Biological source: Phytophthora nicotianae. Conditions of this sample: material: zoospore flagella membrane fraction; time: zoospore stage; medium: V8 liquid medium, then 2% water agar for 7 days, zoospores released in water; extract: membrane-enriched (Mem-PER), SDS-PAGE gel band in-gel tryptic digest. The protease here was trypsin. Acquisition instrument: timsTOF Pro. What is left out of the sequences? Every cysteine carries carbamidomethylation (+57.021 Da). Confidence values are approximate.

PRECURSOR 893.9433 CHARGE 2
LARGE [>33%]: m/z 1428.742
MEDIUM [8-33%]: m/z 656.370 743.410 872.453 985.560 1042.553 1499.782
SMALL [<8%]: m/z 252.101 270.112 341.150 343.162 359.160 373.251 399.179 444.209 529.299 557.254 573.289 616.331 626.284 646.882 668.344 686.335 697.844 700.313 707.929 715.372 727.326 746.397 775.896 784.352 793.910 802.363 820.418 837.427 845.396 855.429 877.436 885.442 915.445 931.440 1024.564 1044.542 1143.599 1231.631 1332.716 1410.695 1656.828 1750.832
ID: (ac)-ASSAPTSTGLESPEALAR
P(correct): 0.99
Modified residues: acetylation on the N-terminus
Monoisotopic mass: 1785.8745 Da
Precursor mass error: -1.4 ppm
Intensity explained: 75%
Neutral mass: 1785.872 Da
Interpreted peaks:
| m/z | ion |
|---|---|
| 270.11 | b3-H2O |
| 341.15 | b4-H2O |
| 343.16 | internal SSAP |
| 359.16 | b4 |
| 444.21 | internal PTSTG |
| 557.25 | b6 |
| 626.28 | b7-H2O |
| 656.37 | y6 |
| 727.33 | b8-H2O |
| 743.41 | y7 |
| 784.35 | b9-H2O |
| 793.91 | y16++ |
| 802.36 | b9 |
| 837.43 | y17++ |
| 855.43 | y8-NH3 |
| 872.45 | y8 |
| 885.44 | parent-NH3++ |
| 915.45 | b10 |
| 1042.55 | y10 |
| 1143.60 | y11 |
| 1428.74 | y14 |
| 1499.78 | y15 |
| 1656.83 | y17-NH3 |